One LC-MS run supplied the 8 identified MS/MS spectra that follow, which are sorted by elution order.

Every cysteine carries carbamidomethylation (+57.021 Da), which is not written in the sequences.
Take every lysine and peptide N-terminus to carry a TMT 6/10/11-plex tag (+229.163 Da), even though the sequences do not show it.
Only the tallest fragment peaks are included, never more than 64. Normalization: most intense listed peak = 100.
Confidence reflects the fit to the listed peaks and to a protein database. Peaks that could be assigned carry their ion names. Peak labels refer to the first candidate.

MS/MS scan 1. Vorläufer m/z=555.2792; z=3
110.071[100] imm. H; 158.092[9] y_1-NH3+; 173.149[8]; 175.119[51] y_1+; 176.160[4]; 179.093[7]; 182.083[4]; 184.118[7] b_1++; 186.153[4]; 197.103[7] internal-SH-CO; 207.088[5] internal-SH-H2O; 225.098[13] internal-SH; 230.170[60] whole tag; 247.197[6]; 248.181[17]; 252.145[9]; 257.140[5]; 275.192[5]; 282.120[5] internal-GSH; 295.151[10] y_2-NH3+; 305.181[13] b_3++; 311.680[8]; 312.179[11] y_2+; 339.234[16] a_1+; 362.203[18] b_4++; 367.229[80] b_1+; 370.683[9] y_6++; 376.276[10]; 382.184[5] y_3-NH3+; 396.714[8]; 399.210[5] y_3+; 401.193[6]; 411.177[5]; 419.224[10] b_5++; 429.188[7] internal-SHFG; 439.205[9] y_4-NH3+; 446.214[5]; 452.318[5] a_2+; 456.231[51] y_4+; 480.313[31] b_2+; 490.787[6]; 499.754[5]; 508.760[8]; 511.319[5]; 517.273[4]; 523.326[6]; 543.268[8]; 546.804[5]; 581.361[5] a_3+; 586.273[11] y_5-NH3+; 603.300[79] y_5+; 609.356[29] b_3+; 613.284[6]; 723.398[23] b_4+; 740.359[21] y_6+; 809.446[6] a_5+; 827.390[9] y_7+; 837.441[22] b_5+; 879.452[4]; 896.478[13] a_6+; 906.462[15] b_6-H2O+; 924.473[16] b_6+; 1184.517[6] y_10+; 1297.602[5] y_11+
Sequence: HLENNSHFGSHR (99%)

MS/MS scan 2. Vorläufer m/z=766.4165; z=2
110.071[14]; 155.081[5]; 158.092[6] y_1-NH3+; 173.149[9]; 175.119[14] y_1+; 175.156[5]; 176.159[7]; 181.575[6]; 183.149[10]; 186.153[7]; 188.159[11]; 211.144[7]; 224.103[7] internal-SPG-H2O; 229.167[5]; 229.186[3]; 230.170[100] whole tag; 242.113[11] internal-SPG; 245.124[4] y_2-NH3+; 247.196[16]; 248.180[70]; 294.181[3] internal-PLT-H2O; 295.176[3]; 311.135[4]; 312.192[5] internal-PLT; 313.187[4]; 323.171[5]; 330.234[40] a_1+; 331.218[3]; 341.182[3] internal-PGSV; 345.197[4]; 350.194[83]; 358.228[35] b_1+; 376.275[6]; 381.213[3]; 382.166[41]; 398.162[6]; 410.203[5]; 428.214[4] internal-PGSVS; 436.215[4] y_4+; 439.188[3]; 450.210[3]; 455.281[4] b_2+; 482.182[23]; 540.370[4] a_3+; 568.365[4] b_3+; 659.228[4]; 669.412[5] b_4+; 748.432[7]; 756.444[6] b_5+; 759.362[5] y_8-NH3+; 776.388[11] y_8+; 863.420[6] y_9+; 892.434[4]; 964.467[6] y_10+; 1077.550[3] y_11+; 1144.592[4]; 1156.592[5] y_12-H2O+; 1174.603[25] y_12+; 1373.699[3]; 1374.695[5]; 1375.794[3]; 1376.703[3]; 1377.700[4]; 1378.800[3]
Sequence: QPLTSPGSVSSSR (99%)

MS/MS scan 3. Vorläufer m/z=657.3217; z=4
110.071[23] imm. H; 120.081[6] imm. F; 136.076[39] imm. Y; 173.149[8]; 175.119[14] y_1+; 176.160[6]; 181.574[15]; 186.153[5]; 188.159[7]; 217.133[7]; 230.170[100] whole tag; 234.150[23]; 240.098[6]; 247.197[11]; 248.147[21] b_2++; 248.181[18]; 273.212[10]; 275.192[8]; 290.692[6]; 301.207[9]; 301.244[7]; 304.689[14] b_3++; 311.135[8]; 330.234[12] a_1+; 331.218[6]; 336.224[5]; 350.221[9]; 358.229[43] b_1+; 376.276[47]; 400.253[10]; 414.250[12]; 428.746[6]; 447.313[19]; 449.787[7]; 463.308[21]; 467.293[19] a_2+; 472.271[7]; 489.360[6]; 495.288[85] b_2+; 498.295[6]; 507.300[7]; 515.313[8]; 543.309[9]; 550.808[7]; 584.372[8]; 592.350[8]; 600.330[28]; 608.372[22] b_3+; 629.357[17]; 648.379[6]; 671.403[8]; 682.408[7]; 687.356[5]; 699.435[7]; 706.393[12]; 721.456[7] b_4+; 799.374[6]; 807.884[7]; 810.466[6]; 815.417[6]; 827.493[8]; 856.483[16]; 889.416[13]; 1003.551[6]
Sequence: QHLLYQQEEERQAQFM[Oxidation]M[Oxidation]R (90%)

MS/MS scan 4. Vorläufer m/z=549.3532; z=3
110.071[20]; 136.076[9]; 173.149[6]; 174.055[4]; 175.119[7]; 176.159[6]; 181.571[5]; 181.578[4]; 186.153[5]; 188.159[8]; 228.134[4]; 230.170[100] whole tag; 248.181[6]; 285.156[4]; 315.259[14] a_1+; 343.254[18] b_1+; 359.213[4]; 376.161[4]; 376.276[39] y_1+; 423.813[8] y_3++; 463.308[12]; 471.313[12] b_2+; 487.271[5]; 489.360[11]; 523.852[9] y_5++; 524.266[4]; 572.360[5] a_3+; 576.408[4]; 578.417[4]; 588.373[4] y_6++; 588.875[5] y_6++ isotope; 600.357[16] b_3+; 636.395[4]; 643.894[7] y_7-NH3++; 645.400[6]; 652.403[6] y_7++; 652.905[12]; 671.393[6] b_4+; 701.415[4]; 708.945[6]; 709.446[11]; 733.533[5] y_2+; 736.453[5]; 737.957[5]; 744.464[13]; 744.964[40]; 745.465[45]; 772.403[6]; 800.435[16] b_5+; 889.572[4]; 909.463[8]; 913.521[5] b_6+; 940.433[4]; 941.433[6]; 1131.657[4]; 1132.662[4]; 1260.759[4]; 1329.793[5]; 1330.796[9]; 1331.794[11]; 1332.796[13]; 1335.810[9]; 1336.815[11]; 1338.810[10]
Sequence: LQEAEIKK (99%)

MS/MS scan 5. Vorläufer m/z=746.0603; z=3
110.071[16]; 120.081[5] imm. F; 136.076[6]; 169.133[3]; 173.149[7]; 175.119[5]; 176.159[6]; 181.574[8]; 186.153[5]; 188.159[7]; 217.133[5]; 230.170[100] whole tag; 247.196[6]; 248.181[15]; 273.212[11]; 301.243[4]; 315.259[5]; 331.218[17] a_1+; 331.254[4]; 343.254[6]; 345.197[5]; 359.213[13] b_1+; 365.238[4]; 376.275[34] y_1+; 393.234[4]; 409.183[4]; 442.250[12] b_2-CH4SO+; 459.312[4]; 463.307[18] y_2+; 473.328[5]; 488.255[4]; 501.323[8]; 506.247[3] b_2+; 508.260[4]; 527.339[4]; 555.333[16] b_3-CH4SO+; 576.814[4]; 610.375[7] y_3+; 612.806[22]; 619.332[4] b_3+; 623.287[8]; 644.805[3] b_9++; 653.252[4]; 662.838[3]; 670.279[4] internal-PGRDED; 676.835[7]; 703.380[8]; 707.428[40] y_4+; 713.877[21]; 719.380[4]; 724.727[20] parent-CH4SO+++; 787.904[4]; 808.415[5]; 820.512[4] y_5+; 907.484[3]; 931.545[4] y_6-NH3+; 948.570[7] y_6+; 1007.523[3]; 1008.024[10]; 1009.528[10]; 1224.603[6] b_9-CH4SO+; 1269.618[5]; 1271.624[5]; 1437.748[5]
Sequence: EM[Oxidation]IPGRDEDQLPFSK (99%)

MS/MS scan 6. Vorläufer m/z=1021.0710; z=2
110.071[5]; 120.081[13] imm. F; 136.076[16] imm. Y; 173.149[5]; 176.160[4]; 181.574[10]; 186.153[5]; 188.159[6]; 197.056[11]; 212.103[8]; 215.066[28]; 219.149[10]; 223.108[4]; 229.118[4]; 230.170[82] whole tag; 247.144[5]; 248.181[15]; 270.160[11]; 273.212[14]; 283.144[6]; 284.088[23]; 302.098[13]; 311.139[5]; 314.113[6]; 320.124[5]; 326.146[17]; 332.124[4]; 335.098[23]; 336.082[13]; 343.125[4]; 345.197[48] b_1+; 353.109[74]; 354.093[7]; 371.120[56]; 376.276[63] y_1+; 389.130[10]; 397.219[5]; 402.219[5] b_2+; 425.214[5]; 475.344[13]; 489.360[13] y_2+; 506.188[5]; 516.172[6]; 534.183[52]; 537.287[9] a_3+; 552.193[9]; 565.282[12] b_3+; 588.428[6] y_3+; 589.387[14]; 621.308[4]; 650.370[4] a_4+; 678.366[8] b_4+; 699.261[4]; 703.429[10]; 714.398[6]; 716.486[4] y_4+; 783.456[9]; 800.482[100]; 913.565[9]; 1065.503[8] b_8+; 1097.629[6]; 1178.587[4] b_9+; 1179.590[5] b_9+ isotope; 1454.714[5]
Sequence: DGYISNGELFQVLK (99%)

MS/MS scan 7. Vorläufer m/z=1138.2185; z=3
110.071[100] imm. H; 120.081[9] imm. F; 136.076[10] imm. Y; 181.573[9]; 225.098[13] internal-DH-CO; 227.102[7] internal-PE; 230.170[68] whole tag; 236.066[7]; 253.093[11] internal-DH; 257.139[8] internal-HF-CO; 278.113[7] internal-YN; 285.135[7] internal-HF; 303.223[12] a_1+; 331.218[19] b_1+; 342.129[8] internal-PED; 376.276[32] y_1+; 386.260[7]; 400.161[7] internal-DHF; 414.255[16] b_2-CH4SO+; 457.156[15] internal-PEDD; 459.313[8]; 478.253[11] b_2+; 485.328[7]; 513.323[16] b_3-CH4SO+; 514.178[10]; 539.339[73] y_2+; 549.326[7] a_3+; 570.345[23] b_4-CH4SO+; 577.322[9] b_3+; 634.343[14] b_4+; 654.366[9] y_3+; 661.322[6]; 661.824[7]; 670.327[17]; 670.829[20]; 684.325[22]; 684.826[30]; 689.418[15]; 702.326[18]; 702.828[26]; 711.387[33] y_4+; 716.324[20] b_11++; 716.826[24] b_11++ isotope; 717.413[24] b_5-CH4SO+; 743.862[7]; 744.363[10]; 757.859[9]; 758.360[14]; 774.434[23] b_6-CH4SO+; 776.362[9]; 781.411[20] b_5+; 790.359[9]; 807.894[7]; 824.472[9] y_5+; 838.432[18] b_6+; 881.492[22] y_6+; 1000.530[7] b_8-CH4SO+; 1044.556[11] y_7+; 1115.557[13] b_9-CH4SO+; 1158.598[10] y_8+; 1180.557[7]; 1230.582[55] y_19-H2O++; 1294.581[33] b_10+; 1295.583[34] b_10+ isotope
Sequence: TM[Oxidation]VGFGPEDDHFVAELTYNYGIGDYK (99%)

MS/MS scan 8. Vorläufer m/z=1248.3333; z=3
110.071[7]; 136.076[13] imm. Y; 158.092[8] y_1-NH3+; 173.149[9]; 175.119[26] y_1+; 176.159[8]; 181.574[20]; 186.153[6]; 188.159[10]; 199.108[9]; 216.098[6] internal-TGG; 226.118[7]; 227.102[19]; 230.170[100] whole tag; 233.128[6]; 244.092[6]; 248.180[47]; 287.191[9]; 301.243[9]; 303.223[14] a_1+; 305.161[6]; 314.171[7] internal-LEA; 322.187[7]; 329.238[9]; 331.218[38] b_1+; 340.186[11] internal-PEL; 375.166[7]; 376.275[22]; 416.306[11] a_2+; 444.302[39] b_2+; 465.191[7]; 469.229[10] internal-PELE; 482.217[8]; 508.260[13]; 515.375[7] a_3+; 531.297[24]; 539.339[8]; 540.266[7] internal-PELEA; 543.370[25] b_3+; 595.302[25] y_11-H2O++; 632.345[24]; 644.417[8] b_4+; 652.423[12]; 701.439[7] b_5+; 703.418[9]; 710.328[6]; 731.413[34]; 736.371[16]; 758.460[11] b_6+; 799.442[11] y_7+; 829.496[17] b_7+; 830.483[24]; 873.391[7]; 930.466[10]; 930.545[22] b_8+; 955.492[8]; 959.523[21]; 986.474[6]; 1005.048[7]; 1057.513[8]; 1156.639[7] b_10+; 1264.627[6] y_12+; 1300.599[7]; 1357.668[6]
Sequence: TLVTGGATPELEALIAEENALRGGYSTPQTLANR (90%)

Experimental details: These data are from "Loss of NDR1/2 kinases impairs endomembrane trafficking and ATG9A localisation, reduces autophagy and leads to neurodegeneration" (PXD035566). The sample material stems from Mus musculus. The enzyme used for digestion was trypsin. Instrument used: Orbitrap Eclipse. Fragmentation used: HCD.